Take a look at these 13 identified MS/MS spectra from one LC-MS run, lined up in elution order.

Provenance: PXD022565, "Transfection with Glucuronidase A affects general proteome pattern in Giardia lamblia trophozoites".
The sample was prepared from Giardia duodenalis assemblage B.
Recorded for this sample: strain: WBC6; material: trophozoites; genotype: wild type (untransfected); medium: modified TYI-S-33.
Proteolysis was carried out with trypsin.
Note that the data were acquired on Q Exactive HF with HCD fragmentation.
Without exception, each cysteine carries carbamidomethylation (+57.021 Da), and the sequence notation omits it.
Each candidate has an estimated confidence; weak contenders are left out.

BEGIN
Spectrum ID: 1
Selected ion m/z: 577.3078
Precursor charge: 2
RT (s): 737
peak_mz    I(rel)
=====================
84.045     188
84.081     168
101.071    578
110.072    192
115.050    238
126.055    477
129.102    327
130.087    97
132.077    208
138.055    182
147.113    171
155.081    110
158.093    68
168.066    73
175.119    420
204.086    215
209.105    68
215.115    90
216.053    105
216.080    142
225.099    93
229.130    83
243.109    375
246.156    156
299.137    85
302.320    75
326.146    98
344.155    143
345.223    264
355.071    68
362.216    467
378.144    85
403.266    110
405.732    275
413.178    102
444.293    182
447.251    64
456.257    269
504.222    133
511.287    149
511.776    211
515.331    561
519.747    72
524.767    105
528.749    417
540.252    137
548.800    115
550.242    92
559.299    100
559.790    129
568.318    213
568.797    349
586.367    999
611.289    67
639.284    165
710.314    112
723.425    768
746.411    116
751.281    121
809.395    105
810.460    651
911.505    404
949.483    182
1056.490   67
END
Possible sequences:
* GGQTSHAAVVAR, confident, 99%
Theoretical neutral mass: 1152.6000 Da | Mass error: +0.9 ppm | Protein: Pyruvate, phosphate dikinase (QR46_0698, A0A132NZX6) | Position in protein: 459-470 | Order not shown by the fragments: none
Annotation:
| m/z | ion |
|---|---|
| 175.119 | y1 +R |
| 246.156 | y2 +A |
| 345.223 | y3 +V |
| 444.293 | y4 +V |
| 515.331 | y5 +A |
| 586.367 | y6 +A |
| 723.425 | y7 +H |
| 362.216 | y7^2+ |
| 810.460 | y8 +S |
| 405.732 | y8^2+ |
| 911.505 | y9 +T |
| 456.257 | y9^2+ |
| 548.800 | y11^2+ +GQ |
| 115.050 | b2 +GG |
| 243.109 | b3 +Q |
| 344.155 | b4 +T |
| 639.284 | b7 +SHA |
| 710.314 | b8 +A |
| 809.395 | b9 +V |
| 158.093 | y1-NH3 |
| 229.130 | y2-NH3 |
| 447.251 | y9-H2O^2+ |
| 511.776 | y10-NH3^2+ |
| 225.099 | b3-H2O |
| 326.146 | b4-H2O |
| 413.178 | b5-H2O |
| 550.242 | b6-H2O |
| 215.115 | a3 |
| 611.289 | a7 |
| 568.797 | prec-NH3^2+ |
| 209.105 | int. HA |
| 84.045 | Imm-Q-NH3 |
| 101.071 | Imm-Q |
| 110.072 | Imm-H |

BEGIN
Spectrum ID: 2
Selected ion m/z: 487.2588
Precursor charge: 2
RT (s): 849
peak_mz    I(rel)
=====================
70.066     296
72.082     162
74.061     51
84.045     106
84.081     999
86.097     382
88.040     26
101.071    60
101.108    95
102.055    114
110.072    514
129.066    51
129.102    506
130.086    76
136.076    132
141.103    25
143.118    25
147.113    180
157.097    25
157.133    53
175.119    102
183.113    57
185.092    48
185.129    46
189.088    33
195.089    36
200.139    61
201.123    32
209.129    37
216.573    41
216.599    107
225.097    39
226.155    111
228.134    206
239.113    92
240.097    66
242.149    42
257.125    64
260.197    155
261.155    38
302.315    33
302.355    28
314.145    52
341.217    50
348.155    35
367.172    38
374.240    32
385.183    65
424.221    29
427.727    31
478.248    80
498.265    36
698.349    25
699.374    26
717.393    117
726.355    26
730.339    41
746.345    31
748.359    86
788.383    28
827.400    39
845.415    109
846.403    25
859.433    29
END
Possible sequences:
* KPSYIAGHT, confident, 99%
Theoretical neutral mass: 972.5029 Da | Mass error: +0.2 ppm | Protein: RER1-like protein-retention of ER protein (QR46_4804, A0A132NMC6) | Position in protein: 182-190 | Order not shown by the fragments: S3-Y4
Annotation:
| m/z | ion |
|---|---|
| 257.125 | y2 +HT |
| 314.145 | y3 +G |
| 385.183 | y4 +A |
| 498.265 | y5 +I |
| 748.359 | y7 +SY |
| 845.415 | y8 +P |
| 226.155 | b2 +KP |
| 717.393 | b7 |
| 427.727 | b8^2+ +H |
| 102.055 | y1-H2O |
| 239.113 | y2-H2O |
| 367.172 | y4-H2O |
| 827.400 | y8-H2O |
| 209.129 | b2-NH3 |
| 699.374 | b7-H2O |
| 101.108 | a1 |
| 478.248 | prec-H2O^2+ |
| 101.071 | int. AG-CO |
| 129.066 | int. AG |
| 157.097 | int. PS-CO |
| 157.133 | int. IA-CO |
| 185.092 | int. PS |
| 185.129 | int. IA |
| 195.089 | int. GH |
| 242.149 | int. IAG |
| 348.155 | int. PSY |
| 70.066 | Imm-P |
| 74.061 | Imm-T |
| 84.081 | Imm-K-NH3 |
| 86.097 | Imm-L/I |
| 110.072 | Imm-H |
| 136.076 | Imm-Y |

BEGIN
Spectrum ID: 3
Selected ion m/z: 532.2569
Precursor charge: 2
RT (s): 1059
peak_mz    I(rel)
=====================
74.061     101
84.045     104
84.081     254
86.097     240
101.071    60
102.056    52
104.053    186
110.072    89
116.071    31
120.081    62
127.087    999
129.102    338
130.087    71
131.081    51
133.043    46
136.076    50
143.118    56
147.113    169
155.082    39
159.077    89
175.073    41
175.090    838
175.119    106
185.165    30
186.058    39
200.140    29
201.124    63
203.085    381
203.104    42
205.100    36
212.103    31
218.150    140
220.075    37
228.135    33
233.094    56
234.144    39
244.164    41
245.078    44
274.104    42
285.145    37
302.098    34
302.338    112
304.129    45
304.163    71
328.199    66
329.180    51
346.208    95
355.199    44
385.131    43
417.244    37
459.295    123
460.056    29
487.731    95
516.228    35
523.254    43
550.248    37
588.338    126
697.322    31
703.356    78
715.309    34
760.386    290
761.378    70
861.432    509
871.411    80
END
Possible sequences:
* AMTGDELQAK, confident, 99%
Theoretical neutral mass: 1062.5016 Da | Mass error: -2.2 ppm | Order not shown by the fragments: A1-M2
Annotation:
| m/z | ion |
|---|---|
| 147.113 | y1 +K |
| 218.150 | y2 +A |
| 346.208 | y3 +Q |
| 459.295 | y4 +L |
| 588.338 | y5 +E |
| 703.356 | y6 +D |
| 760.386 | y7 +G |
| 861.432 | y8 +T |
| 203.085 | b2 +AM |
| 304.129 | b3 +T |
| 129.102 | y1-H2O |
| 130.087 | y1-NH3 |
| 200.140 | y2-H2O |
| 201.124 | y2-NH3 |
| 328.199 | y3-H2O |
| 329.180 | y3-NH3 |
| 487.731 | y9-H2O^2+ |
| 175.090 | a2 |
| 523.254 | prec-H2O^2+ |
| 131.081 | int. TG-CO |
| 159.077 | int. TG |
| 205.100 | int. MT-CO |
| 233.094 | int. MT |
| 245.078 | int. DE |
| 274.104 | int. TGD |
| 302.098 | int. GDE |
| 74.061 | Imm-T |
| 84.045 | Imm-E-H2O |
| 84.081 | Imm-K-NH3 |
| 86.097 | Imm-L/I |
| 101.071 | Imm-Q |
| 102.056 | Imm-E |
| 104.053 | Imm-M |

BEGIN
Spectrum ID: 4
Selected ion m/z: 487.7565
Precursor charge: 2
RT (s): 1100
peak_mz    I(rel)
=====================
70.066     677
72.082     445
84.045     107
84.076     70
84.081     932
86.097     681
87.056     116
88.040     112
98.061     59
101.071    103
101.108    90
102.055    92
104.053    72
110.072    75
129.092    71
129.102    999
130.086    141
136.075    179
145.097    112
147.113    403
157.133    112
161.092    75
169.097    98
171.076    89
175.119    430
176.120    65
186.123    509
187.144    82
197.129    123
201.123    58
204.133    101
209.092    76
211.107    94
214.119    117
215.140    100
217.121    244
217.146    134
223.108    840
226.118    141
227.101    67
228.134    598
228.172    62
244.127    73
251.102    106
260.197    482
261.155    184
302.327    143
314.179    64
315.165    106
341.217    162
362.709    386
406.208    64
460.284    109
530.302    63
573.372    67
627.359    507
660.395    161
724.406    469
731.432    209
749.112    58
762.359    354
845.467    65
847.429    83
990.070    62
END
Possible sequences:
* SYPPNQLR, fairly confident, 90%
Theoretical neutral mass: 973.4981 Da | Mass error: +0.3 ppm | Order not shown by the fragments: S1-Y2, N5-L7
Annotation:
| m/z | ion |
|---|---|
| 175.119 | y1 +R |
| 530.302 | y4 +NQL |
| 627.359 | y5 +P |
| 314.179 | y5^2+ |
| 724.406 | y6 +P |
| 362.709 | y6^2+ |
| 251.102 | b2 +SY |
| 223.108 | a2 |
| 70.066 | Imm-P |
| 84.045 | Imm-Q-NH3 |
| 86.097 | Imm-L/I |
| 87.056 | Imm-N |
| 101.071 | Imm-Q |
| 136.075 | Imm-Y |
| 176.120 | y1 13C |

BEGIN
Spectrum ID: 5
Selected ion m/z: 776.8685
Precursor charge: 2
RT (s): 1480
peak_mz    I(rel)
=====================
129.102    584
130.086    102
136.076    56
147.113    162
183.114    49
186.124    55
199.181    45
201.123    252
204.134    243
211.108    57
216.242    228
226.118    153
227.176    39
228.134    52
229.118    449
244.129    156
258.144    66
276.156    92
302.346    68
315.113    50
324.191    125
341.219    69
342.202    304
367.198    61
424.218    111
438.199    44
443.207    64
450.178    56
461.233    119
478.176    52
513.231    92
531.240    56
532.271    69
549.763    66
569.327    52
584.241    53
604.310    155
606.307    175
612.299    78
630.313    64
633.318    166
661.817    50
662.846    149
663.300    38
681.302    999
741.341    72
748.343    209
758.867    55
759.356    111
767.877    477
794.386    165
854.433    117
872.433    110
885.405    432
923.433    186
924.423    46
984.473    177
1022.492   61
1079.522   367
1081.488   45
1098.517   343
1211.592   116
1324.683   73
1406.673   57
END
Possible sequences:
* ETDKGVEIPCGYGK, confident, 99%
Theoretical neutral mass: 1551.7239 Da | Mass error: -0.9 ppm | Order not shown by the fragments: E1-T2
Annotation:
| m/z | ion |
|---|---|
| 147.113 | y1 +K |
| 204.134 | y2 +G |
| 367.198 | y3 +Y |
| 424.218 | y4 +G |
| 584.241 | y5 +C |
| 681.302 | y6 +P |
| 794.386 | y7 +I |
| 923.433 | y8 +E |
| 1022.492 | y9 +V |
| 1079.522 | y10 +G |
| 604.310 | y11^2+ +K |
| 661.817 | y12^2+ +D |
| 531.240 | b5 |
| 630.313 | b6 +V |
| 759.356 | b7 +E |
| 872.433 | b8 +I |
| 129.102 | y1-H2O |
| 130.086 | y1-NH3 |
| 186.124 | y2-H2O |
| 1406.673 | y13-NH3 |
| 513.231 | b5-H2O |
| 612.299 | b6-H2O |
| 741.341 | b7-H2O |
| 854.433 | b8-H2O |
| 767.877 | prec-H2O^2+ |
| 244.129 | int. DK |
| 315.113 | int. PCG |
| 478.176 | int. PCGY |
| 136.076 | Imm-Y |
Further peaks fit a co-eluting peptide: EVLLNVHDTAGQEK (2+, m/z 776.90): b2 229.118, y2 276.156, b3 342.202, y4 461.233, y5 532.271, b5 569.327, y6 633.318, y7 748.343, y8 885.405, y9 984.473, y10 1098.517, y12 1324.683

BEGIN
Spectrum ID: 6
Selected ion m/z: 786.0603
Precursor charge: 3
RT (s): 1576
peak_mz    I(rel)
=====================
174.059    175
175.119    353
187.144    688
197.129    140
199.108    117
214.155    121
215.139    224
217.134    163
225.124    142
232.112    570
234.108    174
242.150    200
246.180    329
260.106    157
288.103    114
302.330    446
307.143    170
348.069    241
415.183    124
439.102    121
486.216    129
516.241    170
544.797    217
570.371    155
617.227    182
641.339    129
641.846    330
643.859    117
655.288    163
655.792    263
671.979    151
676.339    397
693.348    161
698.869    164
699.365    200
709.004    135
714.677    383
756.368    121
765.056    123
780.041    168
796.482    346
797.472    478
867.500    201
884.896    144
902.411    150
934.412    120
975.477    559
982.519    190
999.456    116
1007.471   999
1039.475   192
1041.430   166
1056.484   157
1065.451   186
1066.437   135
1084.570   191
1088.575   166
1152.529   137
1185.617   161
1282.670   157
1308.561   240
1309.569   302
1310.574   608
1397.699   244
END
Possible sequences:
* TLKPEM(+15.99)ENPPDAGRGDCIIVK, fairly confident, 90%
Theoretical neutral mass: 2355.1563 Da | Mass error: +1.2 ppm | Order not shown by the fragments: T1-L2, P4-N8, P10-D11, A12-I18, V20-K21
Annotation:
| m/z | ion |
|---|---|
| 246.180 | y2 +VK |
| 1088.575 | y10 |
| 544.797 | y10^2+ |
| 1397.699 | y13 +PPD |
| 699.365 | y13^2+ |
| 1007.471 | y18^2+ |
| 671.979 | y18^3+ |
| 714.677 | y19^3+ +K |
| 215.139 | b2 +TL |
| 1056.484 | b9 |
| 999.456 | b18^2+ |
| 1185.617 | y11-H2O |
| 1282.670 | y12-H2O |
| 975.477 | y18-CH4SO^2+ |
| 197.129 | b2-H2O |
| 1039.475 | b9-NH3 |
| 934.412 | b17-NH3^2+ |
| 187.144 | a2 |
| 780.041 | prec-H2O^3+ |
| 617.227 | int. PEM(+15.99)EN |

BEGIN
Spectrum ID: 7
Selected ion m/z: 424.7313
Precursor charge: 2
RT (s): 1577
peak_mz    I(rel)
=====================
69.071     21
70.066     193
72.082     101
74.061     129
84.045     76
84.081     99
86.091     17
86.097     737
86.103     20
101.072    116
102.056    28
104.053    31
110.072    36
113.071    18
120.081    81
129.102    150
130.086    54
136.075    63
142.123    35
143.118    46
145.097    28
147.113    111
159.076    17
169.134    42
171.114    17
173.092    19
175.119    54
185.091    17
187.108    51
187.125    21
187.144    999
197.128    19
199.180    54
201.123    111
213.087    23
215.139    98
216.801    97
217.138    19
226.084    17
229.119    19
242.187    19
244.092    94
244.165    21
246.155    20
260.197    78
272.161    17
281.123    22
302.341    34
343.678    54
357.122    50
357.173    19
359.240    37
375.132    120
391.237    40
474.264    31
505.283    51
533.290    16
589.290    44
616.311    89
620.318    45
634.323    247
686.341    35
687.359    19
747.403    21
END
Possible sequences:
* TIENMLK, confident, 99%
Theoretical neutral mass: 847.4473 Da | Mass error: +0.8 ppm | Protein: Protein 21.1 (QR46_0672, A0A132NZ59) | Position in protein: 389-395 | Order not shown by the fragments: none
Annotation:
| m/z | ion |
|---|---|
| 147.113 | y1 +K |
| 260.197 | y2 +L |
| 391.237 | y3 +M |
| 505.283 | y4 +N |
| 634.323 | y5 +E |
| 747.403 | y6 +I |
| 215.139 | b2 +TI |
| 129.102 | y1-H2O |
| 130.086 | y1-NH3 |
| 242.187 | y2-H2O |
| 616.311 | y5-H2O |
| 197.128 | b2-H2O |
| 74.061 | a1 |
| 187.144 | a2 |
| 226.084 | int. EN-H2O |
| 244.092 | int. EN |
| 357.122 | int. ENM-H2O |
| 375.132 | int. ENM |
| 84.045 | Imm-E-H2O |
| 84.081 | Imm-K-NH3 |
| 86.097 | Imm-L/I |
| 102.056 | Imm-E |
| 104.053 | Imm-M |

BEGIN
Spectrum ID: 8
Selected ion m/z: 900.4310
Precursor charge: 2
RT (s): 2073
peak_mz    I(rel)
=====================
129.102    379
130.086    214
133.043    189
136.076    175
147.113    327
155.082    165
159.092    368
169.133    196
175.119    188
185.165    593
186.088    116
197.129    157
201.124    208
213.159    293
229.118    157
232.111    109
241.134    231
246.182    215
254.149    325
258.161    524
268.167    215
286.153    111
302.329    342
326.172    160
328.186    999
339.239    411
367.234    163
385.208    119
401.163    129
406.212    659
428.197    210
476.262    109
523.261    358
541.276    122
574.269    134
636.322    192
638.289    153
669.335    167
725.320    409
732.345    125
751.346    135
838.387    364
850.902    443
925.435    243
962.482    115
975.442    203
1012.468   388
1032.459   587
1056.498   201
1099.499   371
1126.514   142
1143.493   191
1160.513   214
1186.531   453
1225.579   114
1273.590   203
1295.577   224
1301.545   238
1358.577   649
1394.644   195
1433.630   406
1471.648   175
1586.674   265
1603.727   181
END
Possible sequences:
* VPGICLQGHSDMVCVK, confident, 99%
Theoretical neutral mass: 1798.8528 Da | Mass error: -3.0 ppm | Order not shown by the fragments: none
Annotation:
| m/z | ion |
|---|---|
| 147.113 | y1 +K |
| 246.182 | y2 +V |
| 406.212 | y3 +C |
| 636.322 | y5 +MV |
| 751.346 | y6 +D |
| 838.387 | y7 +S |
| 975.442 | y8 +H |
| 1032.459 | y9 +G |
| 1160.513 | y10 +Q |
| 1273.590 | y11 +L |
| 1433.630 | y12 +C |
| 1603.727 | y14 +GI |
| 850.902 | y15^2+ +P |
| 197.129 | b2 +VP |
| 254.149 | b3 +G |
| 367.234 | b4 +I |
| 962.482 | b9 |
| 1295.577 | b12 +SDM |
| 1394.644 | b13 +V |
| 129.102 | y1-H2O |
| 130.086 | y1-NH3 |
| 1143.493 | y10-NH3 |
| 574.269 | b11-NH3^2+ |
| 169.133 | a2 |
| 339.239 | a4 |
| 268.167 | int. PGI |
| 428.197 | int. PGIC |
| 541.276 | int. PGICL |
| 669.335 | int. PGICLQ |
| 133.043 | Imm-C(cam) |

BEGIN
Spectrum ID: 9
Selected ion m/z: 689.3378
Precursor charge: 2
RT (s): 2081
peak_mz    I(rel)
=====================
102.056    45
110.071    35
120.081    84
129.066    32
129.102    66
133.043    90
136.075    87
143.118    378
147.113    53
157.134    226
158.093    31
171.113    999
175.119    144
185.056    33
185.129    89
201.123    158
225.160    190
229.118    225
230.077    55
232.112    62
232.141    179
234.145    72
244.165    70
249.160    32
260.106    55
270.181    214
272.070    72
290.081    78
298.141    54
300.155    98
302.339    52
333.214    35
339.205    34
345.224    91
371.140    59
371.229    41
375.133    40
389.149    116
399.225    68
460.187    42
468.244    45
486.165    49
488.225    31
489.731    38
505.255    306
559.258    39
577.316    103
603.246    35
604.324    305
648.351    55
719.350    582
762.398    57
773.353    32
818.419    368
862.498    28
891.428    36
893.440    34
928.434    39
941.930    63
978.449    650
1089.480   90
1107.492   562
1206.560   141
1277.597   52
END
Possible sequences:
* VAVECVDVCLGR via the M+1 peak, fairly confident, 90%
Theoretical neutral mass: 1375.6588 Da | Order not shown by the fragments: none
Annotation:
| m/z | ion |
|---|---|
| 175.119 | y1 +R |
| 232.141 | y2 +G |
| 345.224 | y3 +L |
| 505.255 | y4 +C |
| 604.324 | y5 +V |
| 719.350 | y6 +D |
| 818.419 | y7 +V |
| 978.449 | y8 +C |
| 489.731 | y8^2+ |
| 1107.492 | y9 +E |
| 1206.560 | y10 +V |
| 1277.597 | y11 +A |
| 171.113 | b2 +VA |
| 270.181 | b3 +V |
| 399.225 | b4 +E |
| 559.258 | b5 +C |
| 773.353 | b7 +VD |
| 158.093 | y1-NH3 |
| 488.225 | y4-NH3 |
| 1089.480 | y9-H2O |
| 143.118 | a2 |
| 371.229 | a4 |
| 201.123 | int. VE-CO |
| 229.118 | int. VE |
| 232.112 | int. CV-CO |
| 260.106 | int. CV |
| 272.070 | int. EC-H2O |
| 290.081 | int. EC |
| 300.155 | int. AVE |
| 371.140 | int. VEC-H2O |
| 375.133 | int. CVD |
| 389.149 | int. VEC |
| 460.187 | int. AVEC |
| 102.056 | Imm-E |
| 133.043 | Imm-C(cam) |

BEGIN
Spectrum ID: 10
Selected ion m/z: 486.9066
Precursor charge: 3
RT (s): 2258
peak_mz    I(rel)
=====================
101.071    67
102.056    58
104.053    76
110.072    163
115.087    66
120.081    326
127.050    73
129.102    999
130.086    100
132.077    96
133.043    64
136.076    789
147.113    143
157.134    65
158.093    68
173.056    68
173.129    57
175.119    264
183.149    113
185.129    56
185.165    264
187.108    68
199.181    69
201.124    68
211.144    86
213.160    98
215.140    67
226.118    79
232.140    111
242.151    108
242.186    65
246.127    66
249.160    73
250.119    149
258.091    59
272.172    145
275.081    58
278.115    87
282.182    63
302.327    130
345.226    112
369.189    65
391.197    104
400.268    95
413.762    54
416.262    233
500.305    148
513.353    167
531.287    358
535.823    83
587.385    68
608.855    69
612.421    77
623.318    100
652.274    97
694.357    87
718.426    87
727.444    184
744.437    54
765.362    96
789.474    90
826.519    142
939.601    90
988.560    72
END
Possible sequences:
* CTKFDLYDAIGR, confident, 99%
Theoretical neutral mass: 1457.6973 Da | Mass error: +0.5 ppm | Protein: Uncharacterized protein (QR46_4405, A0A132NNS3) | Position in protein: 31-42 | Order not shown by the fragments: C1-D5
Annotation:
| m/z | ion |
|---|---|
| 175.119 | y1 +R |
| 232.140 | y2 +G |
| 345.226 | y3 +I |
| 416.262 | y4 +A |
| 531.287 | y5 +D |
| 694.357 | y6 +Y |
| 652.274 | b5 |
| 765.362 | b6 +L |
| 158.093 | y1-NH3 |
| 133.043 | a1 |
| 242.151 | int. AIG |
| 391.197 | int. KFD |
| 120.081 | Imm-F |
| 136.076 | Imm-Y |

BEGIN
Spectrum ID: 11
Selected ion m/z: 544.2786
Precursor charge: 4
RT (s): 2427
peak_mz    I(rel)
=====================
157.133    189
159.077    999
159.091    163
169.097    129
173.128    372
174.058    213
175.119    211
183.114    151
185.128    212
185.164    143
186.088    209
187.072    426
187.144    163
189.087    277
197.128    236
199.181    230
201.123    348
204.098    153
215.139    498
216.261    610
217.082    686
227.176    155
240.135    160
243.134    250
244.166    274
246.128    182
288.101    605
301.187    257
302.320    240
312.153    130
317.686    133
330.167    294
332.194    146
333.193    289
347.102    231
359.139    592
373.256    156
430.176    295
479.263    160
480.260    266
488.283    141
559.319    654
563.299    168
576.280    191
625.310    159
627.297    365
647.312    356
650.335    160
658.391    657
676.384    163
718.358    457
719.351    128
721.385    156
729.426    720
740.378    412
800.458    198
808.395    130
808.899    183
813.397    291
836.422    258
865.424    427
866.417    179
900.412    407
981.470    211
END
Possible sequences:
* RHENLYPALTEEELFGQK, fairly confident, 90%
Theoretical neutral mass: 2173.0804 Da | Mass error: +2.3 ppm | Protein: RNA helicase (QR46_4242, A0A132NNW3) | Position in protein: 78-95 | Order not shown by the fragments: R1-L5, P7-E12, E13-L14, G16-K18
Annotation:
| m/z | ion |
|---|---|
| 332.194 | y3 +GQK |
| 479.263 | y4 +F |
| 240.135 | y4^2+ |
| 721.385 | y6 +EL |
| 650.335 | b5 |
| 813.397 | b6 +Y |
| 718.358 | b12-H2O^2+ |

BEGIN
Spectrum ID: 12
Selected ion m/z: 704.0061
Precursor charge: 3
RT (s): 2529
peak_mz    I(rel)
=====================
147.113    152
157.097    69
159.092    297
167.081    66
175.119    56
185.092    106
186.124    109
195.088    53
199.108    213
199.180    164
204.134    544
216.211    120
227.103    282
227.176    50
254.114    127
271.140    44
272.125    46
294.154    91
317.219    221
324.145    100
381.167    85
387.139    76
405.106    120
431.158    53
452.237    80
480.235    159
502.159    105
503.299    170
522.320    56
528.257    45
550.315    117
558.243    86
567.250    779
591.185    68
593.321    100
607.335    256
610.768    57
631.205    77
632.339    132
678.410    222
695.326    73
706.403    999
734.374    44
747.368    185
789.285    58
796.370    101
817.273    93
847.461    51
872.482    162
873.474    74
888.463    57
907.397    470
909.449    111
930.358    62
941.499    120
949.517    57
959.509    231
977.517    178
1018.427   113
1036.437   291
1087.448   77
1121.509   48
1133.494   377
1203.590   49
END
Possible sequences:
* LIWHGVPSSPECDEWLGK, confident, 99%
Theoretical neutral mass: 2108.9990 Da | Mass error: -1.2 ppm | Order not shown by the fragments: W3-H4, P7-S8
Annotation:
| m/z | ion |
|---|---|
| 147.113 | y1 +K |
| 204.134 | y2 +G |
| 317.219 | y3 +L |
| 503.299 | y4 +W |
| 632.339 | y5 +E |
| 747.368 | y6 +D |
| 907.397 | y7 +C |
| 1036.437 | y8 +E |
| 1133.494 | y9 +P |
| 567.250 | y9^2+ |
| 610.768 | y10^2+ +S |
| 227.176 | b2 +LI |
| 550.315 | b4 +WH |
| 607.335 | b5 +G |
| 706.403 | b6 +V |
| 977.517 | b9 +PSS |
| 186.124 | y2-H2O |
| 1018.427 | y8-H2O |
| 558.243 | y9-H2O^2+ |
| 872.482 | b8-H2O |
| 959.509 | b9-H2O |
| 199.180 | a2 |
| 522.320 | a4 |
| 678.410 | a6 |
| 157.097 | int. GV |
| 167.081 | int. PS-H2O |
| 185.092 | int. PS |
| 195.088 | int. HG |
| 199.108 | int. PE-CO |
| 227.103 | int. PE |
| 254.114 | int. PSS-H2O |
| 272.125 | int. PSS |
| 294.154 | int. HGV |
| 324.145 | int. WH |
| 381.167 | int. WHG |
| 405.106 | int. ECD |
| 431.158 | int. DEW |
| 480.235 | int. WHGV |
| 502.159 | int. PECD |
| 591.185 | int. CDEW |
| 631.205 | int. PECDE |
| 159.092 | Imm-W |

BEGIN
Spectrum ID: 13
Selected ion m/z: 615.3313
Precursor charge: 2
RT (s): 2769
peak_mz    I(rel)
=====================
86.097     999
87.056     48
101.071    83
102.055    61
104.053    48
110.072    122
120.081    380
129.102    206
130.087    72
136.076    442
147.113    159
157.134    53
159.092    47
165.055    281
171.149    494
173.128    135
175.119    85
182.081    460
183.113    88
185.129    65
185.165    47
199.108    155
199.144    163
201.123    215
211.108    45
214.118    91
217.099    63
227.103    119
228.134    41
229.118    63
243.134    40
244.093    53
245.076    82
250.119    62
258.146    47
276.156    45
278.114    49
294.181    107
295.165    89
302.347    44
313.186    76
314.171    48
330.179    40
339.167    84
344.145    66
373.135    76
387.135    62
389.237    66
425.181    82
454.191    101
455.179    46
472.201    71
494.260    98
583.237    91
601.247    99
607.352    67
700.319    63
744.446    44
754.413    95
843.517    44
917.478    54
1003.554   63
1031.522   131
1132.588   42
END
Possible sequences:
* VVNYFIAEFK, confident, 99%
Theoretical neutral mass: 1228.6492 Da | Mass error: -0.9 ppm | Protein: Cytosolic HSP70 (QR46_4664, A0A132NNL3) | Position in protein: 262-271 | Order not shown by the fragments: A7-E8
Annotation:
| m/z | ion |
|---|---|
| 147.113 | y1 +K |
| 294.181 | y2 +F |
| 494.260 | y4 +AE |
| 607.352 | y5 +I |
| 754.413 | y6 +F |
| 917.478 | y7 +Y |
| 1031.522 | y8 +N |
| 199.144 | b2 +VV |
| 313.186 | b3 +N |
| 129.102 | y1-H2O |
| 130.087 | y1-NH3 |
| 171.149 | a2 |
| 157.134 | int. IA-CO |
| 185.129 | int. IA |
| 214.118 | int. VN |
| 250.119 | int. NY-CO |
| 278.114 | int. NY |
| 314.171 | int. IAE |
| 425.181 | int. NYF |
| 86.097 | Imm-L/I |
| 87.056 | Imm-N |
| 102.055 | Imm-E |
| 120.081 | Imm-F |
| 136.076 | Imm-Y |